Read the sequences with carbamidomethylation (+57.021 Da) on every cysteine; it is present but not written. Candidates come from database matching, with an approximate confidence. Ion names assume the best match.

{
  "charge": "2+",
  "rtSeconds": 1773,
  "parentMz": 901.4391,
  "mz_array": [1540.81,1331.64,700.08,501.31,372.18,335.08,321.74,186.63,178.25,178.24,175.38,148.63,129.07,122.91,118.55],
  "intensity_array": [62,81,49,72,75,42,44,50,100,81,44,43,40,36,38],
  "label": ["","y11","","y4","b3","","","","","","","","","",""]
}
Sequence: IEEVKEEDEAEPEKK
Match probability: 60%

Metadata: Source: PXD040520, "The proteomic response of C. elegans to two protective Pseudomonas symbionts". Species of origin: Caenorhabditis elegans. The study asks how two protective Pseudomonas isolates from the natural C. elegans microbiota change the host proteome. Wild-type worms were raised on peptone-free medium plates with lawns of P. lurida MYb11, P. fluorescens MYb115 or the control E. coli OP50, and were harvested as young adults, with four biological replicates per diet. Sample details: material: whole body; genotype: wild type; treatment: Escherichia coli OP50 (control); time: 12 h post L4 (young adult); medium: peptone-free medium plates. Digested with trypsin. Acquired on Orbitrap Fusion Lumos with HCD.